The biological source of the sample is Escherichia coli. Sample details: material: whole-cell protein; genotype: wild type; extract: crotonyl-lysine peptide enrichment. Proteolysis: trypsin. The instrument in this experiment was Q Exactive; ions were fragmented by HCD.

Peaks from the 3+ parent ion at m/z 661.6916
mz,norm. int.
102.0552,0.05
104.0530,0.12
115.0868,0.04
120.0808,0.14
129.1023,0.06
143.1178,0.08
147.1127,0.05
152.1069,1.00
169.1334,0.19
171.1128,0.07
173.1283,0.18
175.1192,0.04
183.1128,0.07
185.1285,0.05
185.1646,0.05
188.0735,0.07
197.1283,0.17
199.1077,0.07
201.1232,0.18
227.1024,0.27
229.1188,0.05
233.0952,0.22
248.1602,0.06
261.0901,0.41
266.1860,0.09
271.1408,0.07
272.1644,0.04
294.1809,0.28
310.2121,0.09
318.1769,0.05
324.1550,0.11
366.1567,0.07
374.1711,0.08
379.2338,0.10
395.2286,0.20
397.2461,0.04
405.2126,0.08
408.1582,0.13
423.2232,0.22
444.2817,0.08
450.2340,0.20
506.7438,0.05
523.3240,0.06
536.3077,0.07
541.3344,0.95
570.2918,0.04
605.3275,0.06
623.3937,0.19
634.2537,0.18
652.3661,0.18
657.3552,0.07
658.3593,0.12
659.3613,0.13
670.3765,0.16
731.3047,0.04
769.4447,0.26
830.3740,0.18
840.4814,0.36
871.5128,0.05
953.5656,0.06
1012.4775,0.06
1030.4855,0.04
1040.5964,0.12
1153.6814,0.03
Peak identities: 147.1127 [y1+ +K]; 248.1602 [y2+ +T]; 444.2817 [y3+ +K[+68.0262]]; 541.3344 [y4+ +P]; 670.3765 [y5+ +E]; 769.4447 [y6+ +V]; 840.4814 [y7+ +A]; 953.5656 [y8+ +I]; 1040.5964 [y9+ +S]; 1153.6814 [y10+ +I]; 261.0901 [b2+ +ME]; 408.1582 [b3+ +F]; 634.2537 [b5+ +PE]; 731.3047 [b6+ +P]; 830.3740 [b7+ +V]; 1030.4855 [b9+ +IS]; 129.1023 [y1-H2O+]; 523.3240 [y4-H2O+]; 652.3661 [y5-H2O+]; 1012.4775 [b9-H2O+]; 233.0952 [a2+]; 143.1178 [int(AV-CO)]; 169.1334 [int(PV-CO)]; 171.1128 [int(AV)]; 173.1283 [int(IS-CO)]; 183.1128 [int(IS-H2O)]; 185.1285 [int(IA)]; 197.1283 [int(PV)]; 199.1077 [int(PE-CO)]; 201.1232 [int(IS)]; 227.1024 [int(PE)]; 229.1188 [int(VE)]; 266.1860 [int(PK[+68.0262]-CO)]; 294.1809 [int(PK[+68.0262])]; 310.2121 [int(PVI)]; 324.1550 [int(PEP)]; 374.1711 [int(EFP)]; 395.2286 [int(PK[+68.0262]T)]; 397.2461 [int(PVIS)]; 405.2126 [int(EPK[+68.0262]-H2O)]; 423.2232 [int(EPK[+68.0262])]; 536.3077 [int(PEPVI)]; 102.0552 [immonium E]; 104.0530 [immonium M]; 120.0808 [immonium F]
Leading candidate: MEFPEPVISIAVEPK[+68.0262]TK - 0.99
Mass error: +4.8 ppm
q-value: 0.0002
Species: Escherichia coli
Order taken from the database: M1-E2, P4-E5